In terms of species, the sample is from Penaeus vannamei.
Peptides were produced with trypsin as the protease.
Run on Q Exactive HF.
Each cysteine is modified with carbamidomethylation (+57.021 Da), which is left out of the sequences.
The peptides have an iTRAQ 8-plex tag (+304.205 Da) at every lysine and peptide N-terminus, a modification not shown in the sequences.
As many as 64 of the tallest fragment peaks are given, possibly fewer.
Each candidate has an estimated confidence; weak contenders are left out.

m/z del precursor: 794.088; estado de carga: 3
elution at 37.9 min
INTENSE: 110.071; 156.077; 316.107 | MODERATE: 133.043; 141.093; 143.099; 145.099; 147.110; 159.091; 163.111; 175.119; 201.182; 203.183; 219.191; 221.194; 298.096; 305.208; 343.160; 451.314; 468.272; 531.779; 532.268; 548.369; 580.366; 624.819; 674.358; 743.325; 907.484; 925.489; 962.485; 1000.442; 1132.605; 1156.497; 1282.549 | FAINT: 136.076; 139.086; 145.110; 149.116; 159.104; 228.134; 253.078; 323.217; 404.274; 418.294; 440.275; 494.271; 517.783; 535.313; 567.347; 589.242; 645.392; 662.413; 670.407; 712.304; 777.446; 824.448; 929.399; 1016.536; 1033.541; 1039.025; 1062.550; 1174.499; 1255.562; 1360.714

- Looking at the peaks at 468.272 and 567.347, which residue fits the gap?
  The gap amounts to 99.075; the matching residue is valine (V) at residue mass 99.068.

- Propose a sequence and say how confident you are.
  YVEGATHWVQQDNPK, probability 99%

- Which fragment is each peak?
  451.314 y(1)
548.369 y(2)
662.413 y(3)
777.446 y(4)
1033.541 y(6)
1132.605 y(7)
468.272 b(1)
567.347 b(2)
824.448 b(5)
925.489 b(6)
1062.550 b(7)
531.779 b(7) 2+
624.819 b(8) 2+
674.358 b(9) 2+
645.392 y(3)-NH3
1016.536 y(6)-NH3
907.484 b(6)-H2O
440.275 a(1)
110.071 Imm-H
136.076 Imm-Y
159.091 Imm-W

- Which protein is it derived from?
  Putative epoxide hydrolase 4 (C7M84_014807, A0A3R7PHY9), residues 315 to 329.

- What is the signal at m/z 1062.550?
  m/z 1062.550: b(7), the first 7 residues (YVEGATH), charge 1+.

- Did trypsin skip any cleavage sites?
  There are none.